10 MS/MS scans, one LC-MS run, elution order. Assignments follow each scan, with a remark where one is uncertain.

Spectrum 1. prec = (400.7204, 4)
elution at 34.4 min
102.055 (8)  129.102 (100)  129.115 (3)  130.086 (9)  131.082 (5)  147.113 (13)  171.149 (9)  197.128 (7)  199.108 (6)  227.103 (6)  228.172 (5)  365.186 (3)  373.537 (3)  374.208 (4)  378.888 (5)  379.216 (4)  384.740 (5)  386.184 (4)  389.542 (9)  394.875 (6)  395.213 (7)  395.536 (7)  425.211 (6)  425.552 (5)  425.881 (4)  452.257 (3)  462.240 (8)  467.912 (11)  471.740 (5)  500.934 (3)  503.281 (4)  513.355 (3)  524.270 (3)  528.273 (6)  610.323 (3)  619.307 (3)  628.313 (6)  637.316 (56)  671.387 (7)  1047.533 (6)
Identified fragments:
* 129.102 = y1-H2O+
* 637.316 = y12++
* 147.113 = y1+
* 467.912 = y13+++
* 171.149 = a2+
* 130.086 = y1-NH3+
* 102.055 = immonium E
* 425.211 = y12+++
* 628.313 = y12-H2O++
* 1047.533 = y10+
* 228.172 = y2-H2O+
* 503.281 = y5+
* 524.270 = y10++
* 500.934 = y14+++
Interpretation: VVKPETAEN(deam)KEAGVK [85%]; else something unlisted [15%]
Mods: deamidation on N9

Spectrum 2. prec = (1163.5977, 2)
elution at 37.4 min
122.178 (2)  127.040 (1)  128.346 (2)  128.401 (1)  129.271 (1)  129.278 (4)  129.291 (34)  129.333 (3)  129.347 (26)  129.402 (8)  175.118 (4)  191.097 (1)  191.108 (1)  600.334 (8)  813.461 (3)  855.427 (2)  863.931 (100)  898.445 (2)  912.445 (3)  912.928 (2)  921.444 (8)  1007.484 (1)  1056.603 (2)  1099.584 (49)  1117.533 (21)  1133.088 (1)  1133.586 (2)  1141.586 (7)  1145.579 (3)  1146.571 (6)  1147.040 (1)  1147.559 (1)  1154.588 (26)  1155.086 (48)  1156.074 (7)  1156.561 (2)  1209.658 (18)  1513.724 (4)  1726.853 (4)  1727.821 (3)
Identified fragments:
* 863.931 = y16++
* 1155.086 = p-NH3++
* 1154.588 = p-H2O++
* 1117.533 = y10+
* 1209.658 = b12+
* 600.334 = b6+
* 921.444 = y17++
* 1726.853 = y16+
* 175.118 = y1+
* 1513.724 = y14+
* 813.461 = b8+
* 912.445 = y17-H2O++
* 912.928 = y17-NH3++
Interpretation: KLTAAN(deam)GRPIADNQNTQTAGQR [60%]; else something unlisted [40%]

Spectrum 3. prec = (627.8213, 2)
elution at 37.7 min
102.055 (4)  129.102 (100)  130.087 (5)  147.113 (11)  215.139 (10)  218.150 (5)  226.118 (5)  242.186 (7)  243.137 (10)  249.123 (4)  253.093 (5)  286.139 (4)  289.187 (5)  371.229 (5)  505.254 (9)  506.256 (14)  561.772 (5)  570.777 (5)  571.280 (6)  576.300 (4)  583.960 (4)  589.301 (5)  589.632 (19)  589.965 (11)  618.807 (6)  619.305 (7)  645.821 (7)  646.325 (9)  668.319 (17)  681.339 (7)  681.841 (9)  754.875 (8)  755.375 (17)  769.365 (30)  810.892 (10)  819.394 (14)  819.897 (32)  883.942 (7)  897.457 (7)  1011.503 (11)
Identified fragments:
* 769.365 = y6+
* 668.319 = y5+
* 506.256 = y8++
* 1011.503 = y8+
* 243.137 = b2+
* 215.139 = a2+
* 505.254 = y4+
* 619.305 = p-NH3++ 13C
* 897.457 = y7+
* 618.807 = p-NH3++
* 571.280 = y9++ 13C
* 561.772 = y9-H2O++
* 570.777 = y9++
* 102.055 = immonium E
Interpretation: IENKTYGIC(cam)R via the M+1 peak [99%]
Mods: carbamidomethylation on C9

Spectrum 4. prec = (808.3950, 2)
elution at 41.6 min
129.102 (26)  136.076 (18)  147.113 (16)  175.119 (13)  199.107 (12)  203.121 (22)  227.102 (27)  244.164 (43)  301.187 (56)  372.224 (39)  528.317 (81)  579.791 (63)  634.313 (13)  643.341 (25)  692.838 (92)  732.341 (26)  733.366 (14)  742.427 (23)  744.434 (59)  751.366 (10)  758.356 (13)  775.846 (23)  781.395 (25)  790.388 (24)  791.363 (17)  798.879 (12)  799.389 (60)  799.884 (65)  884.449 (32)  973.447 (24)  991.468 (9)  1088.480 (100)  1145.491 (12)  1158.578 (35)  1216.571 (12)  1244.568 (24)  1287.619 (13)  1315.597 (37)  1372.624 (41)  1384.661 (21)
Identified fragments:
* 692.838 = y12++
* 799.884 = p-NH3++ 13C
* 579.791 = y10++
* 799.389 = p-NH3++
* 1158.578 = y10+
* 973.447 = y8-NH3+
* 203.121 = a2+
* 1384.661 = y12+
* 758.356 = y13++
* 1287.619 = y11+
* 634.313 = y5+
* 175.119 = y1+
* 798.879 = p-H2O++
Interpretation: VMPEPAQEVDEKSR via the M+1 peak [90%]
Mods: none

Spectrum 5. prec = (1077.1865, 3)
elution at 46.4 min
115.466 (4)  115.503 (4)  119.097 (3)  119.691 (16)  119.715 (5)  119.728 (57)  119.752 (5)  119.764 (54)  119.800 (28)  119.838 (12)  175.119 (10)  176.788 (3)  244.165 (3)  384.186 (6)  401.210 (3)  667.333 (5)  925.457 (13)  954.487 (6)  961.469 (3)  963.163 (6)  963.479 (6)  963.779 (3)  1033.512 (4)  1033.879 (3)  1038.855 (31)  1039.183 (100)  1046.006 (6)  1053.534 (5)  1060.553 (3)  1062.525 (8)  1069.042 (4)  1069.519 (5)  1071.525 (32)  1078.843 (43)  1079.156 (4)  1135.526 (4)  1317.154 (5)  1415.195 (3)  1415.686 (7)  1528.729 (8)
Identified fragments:
* 1071.525 = p-NH3+++
* 175.119 = y1+
* 1415.686 = b25++ 13C
* 384.186 = y3-NH3+
* 1317.154 = y23++
* 667.333 = b11++
* 1415.195 = b25++
* 401.210 = y3+
* 961.469 = y8+
Interpretation: N(deam)NNPRPVQQQRPAQPNANNENYSPVPER [30%]; else NN(deam)NPRPVQQQRPAQPNANNENYSPVPER [15%]; else NNN(deam)PRPVQQQRPAQPNANNENYSPVPER [10%]; else something unlisted [45%]

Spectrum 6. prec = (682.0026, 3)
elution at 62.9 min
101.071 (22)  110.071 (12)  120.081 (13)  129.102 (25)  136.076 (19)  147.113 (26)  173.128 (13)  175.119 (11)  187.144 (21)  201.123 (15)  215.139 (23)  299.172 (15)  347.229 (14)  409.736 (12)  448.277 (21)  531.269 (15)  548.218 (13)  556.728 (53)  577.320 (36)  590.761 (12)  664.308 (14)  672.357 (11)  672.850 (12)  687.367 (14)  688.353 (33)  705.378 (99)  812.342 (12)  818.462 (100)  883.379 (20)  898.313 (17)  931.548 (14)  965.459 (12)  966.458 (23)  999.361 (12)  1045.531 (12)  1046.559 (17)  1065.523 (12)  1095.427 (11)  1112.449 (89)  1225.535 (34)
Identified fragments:
* 818.462 = y7+
* 705.378 = y6+
* 1112.449 = b10+
* 556.728 = b10++
* 577.320 = y5+
* 1225.535 = b11+
* 688.353 = y6-NH3+
* 147.113 = y1+
* 129.102 = y1-H2O+
* 215.139 = b2+
* 101.071 = immonium Q
* 187.144 = a2+
* 448.277 = y4+
* 883.379 = b8+
* 201.123 = internal SL
* 931.548 = y8+
* 687.367 = y6-H2O+
* 347.229 = y3+
* 548.218 = b10-NH3++
* 173.128 = internal SL-CO
* 812.342 = b7+
* 110.071 = immonium H
* 409.736 = y7++
* 965.459 = y17++
* 1095.427 = b10-NH3+
Interpretation: LTSDHEEANDLLQETSLK via the M+1 peak [99%]
Mods: none

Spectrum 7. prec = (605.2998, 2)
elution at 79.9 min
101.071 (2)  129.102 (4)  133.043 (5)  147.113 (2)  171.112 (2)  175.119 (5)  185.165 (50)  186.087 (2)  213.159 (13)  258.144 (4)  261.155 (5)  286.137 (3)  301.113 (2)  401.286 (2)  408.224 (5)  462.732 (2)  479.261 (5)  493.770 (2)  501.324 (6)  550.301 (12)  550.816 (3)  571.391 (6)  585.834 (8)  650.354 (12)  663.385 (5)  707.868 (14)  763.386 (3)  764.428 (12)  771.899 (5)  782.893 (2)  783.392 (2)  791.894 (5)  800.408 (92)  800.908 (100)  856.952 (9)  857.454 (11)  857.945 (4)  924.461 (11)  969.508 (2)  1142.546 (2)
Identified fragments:
* 764.428 = y7+
* 550.301 = y5+
* 924.461 = y8+
* 133.043 = immonium C(cam)
* 261.155 = y2+
* 479.261 = y4+
* 663.385 = y6+
* 408.224 = y3+
* 129.102 = y1-H2O+
* 258.144 = a3+
* 286.137 = b3+
* 462.732 = y8++
* 147.113 = y1+
Interpretation: N(deam)GLC(cam)TIAAFNK [85%]; else something unlisted [15%]
Mods: deamidation on N1 and carbamidomethylation on C4

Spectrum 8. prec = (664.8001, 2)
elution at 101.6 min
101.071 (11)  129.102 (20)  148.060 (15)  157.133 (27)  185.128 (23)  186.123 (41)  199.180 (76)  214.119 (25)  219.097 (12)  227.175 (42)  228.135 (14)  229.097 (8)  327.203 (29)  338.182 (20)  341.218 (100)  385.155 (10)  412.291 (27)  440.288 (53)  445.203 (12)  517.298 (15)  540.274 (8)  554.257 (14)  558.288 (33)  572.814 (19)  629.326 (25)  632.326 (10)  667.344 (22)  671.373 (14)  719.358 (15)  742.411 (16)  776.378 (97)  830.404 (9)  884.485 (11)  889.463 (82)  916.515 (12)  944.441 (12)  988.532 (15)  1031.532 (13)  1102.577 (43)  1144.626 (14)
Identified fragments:
* 667.344 = y5+
* 338.182 = y2+
* 554.257 = y4+
* 944.441 = y7+
* 101.071 = immonium Q
* 385.155 = b3+
* 830.404 = y6+
* 229.097 = a2+
Interpretation: C(pyrocam)LQNYITDYR [40%]; else something unlisted [60%]

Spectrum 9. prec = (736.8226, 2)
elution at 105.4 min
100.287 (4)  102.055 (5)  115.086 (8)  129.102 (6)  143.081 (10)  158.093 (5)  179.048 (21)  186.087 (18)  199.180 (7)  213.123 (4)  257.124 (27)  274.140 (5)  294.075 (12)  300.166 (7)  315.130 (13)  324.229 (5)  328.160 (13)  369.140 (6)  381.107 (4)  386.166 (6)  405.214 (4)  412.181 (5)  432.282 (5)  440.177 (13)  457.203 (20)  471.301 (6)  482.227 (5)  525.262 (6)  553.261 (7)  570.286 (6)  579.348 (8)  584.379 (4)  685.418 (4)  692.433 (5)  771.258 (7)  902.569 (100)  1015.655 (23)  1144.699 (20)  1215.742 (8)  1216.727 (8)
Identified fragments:
* 179.048 = y1+
* 294.075 = y2+
* 771.258 = y7+
* 381.107 = y3+
* 405.214 = b4+
Interpretation: FGVTPSIFGDASDC(cam) [90%]
Mods: carbamidomethylation on C14

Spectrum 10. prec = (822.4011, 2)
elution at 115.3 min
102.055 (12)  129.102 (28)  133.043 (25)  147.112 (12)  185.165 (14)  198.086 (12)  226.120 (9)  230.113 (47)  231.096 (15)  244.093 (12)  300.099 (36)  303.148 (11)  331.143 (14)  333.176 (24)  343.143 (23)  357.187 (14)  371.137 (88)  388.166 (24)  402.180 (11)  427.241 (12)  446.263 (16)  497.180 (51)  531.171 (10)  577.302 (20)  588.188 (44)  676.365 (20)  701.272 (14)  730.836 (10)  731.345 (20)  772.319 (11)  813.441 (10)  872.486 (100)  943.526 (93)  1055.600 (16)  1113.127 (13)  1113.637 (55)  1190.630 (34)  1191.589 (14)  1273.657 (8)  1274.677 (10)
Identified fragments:
* 872.486 = y8+
* 943.526 = y9+
* 371.137 = b4+
* 1113.637 = y11+
* 588.188 = b6+
* 300.099 = b3+
* 129.102 = y1-H2O+
* 133.043 = immonium C(cam)
* 388.166 = internal VGAC(cam)
* 333.176 = y3+
* 343.143 = a4+
* 577.302 = y5+
* 676.365 = y6+
* 446.263 = y4+
* 701.272 = b7+
* 331.143 = internal C(cam)GL
* 102.055 = immonium E
* 147.112 = y1+
* 402.180 = internal AC(cam)GL
* 772.319 = b8+
* 531.171 = b5+
* 1273.657 = y12+
Interpretation: C(pyrocam)VGAC(cam)GLAPVVMIGEK [70%]; else something unlisted [30%]

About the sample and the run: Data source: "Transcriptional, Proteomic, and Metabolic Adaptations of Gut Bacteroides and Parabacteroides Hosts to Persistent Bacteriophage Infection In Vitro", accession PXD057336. The protease here was trypsin. The instrument was Orbitrap Exploris 480, and the fragmentation method was HCD.